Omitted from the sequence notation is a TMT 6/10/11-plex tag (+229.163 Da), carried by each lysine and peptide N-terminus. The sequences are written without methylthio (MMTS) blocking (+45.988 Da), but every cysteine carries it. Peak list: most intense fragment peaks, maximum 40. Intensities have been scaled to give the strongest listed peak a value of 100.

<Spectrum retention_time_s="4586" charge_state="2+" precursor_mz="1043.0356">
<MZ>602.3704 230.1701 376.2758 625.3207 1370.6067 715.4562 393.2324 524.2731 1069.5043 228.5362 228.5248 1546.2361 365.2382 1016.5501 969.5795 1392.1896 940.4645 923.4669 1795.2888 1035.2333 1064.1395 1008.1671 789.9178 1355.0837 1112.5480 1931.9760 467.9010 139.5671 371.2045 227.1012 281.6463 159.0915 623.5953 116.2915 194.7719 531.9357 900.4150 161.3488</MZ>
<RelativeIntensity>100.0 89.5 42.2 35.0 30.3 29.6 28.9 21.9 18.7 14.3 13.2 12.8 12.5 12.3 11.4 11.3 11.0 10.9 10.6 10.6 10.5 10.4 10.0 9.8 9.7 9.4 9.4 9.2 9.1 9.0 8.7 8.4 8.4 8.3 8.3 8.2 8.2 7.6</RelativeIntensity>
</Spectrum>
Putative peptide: YMTISDEWDIPEK
Confidence: confident
Modified residues: only the fixed ones
Molecular formula: C89[13C]8H147N17[15N]2O29S
Mass error: +1.2 ppm
Cleavages seen: 8 of 12
Source protein: Eukaryotic translation initiation factor 3 subunit B (EIF3B, A0A4P1LX85)
Species: Oryctolagus cuniculus
Precursor neutral mass: 2084.057 Da
Residues the ladder does not order: I4-D6, W8-D9, P11-E12
Assignments: y1 +K (376.2758) | y3 +PE (602.3704) | y4 +I (715.4562) | y6 +WD (1016.5501) | b1 +Y (393.2324) | b2 +M (524.2731) | b3 +T (625.3207) | b6 +ISD (940.4645) | b7 +E (1069.5043) | b9 +WD (1370.6067) | a1 (365.2382) | internal PE (227.1012) | imm(W) (159.0915) | tag ion (230.1701)

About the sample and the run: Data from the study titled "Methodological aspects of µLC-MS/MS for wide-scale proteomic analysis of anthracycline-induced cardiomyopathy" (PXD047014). The sample under study is from Oryctolagus cuniculus. Experimental condition: strain: New Zealand White; material: left ventricular myocardium; tmt channels: daunorubicin-treated and saline control, 3 animals each. Enzyme used for proteolysis: trypsin. The mass spectrometer used was Q Exactive, with HCD as the fragmentation method.